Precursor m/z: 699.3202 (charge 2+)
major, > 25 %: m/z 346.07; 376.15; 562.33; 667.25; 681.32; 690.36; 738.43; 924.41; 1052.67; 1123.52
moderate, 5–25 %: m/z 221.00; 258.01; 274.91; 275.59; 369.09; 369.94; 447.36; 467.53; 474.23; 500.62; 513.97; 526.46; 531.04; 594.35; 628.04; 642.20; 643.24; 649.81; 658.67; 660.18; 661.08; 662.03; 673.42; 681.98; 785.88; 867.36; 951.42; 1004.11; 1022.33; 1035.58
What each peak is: 738.43 (y5), 924.41 (y7), 690.36 (precursor-H2O²⁺), 1123.52 (y9), 376.15 (y1), 681.32 (y4), 1052.67 (y8), 562.33 (y9²⁺), 346.07 (b3), 660.18 (b6), 447.36 (y2), 594.35 (y3), 867.36 (y6), 1022.33 (b10), 274.91 (b2), 474.23 (b4), 642.20 (b6-H2O), 258.01 (b2-NH3), 1035.58 (y8-NH3), 369.94 (y5²⁺), 951.42 (b9), 661.08 (b6+i), 531.04 (b5)
Top candidate: NC(+57.02)AQGEGSM(+15.99)AK(+229.16)
Conf.: 0.99
Modifications: carbamidomethylation on C2, oxidation on M9 and a TMT 6/10/11-plex tag on K11; Calculated mass: 1396.6278 Da; Precursor error: -1.4 ppm; Cleavages seen: 9 of 10; Measured neutral mass: 1396.626 Da

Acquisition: Species in the dataset: Homo sapiens and Mus musculus. Recorded for this sample: material: sorted blood reticulocytes; method: TMT multiplexed, SPS-MS3 with FAIMS; fraction: BPRP fraction 05. Digestion of the proteins employed trypsin. Dissociation method: CID. Fragment m/z values are accurate only to about 0.5.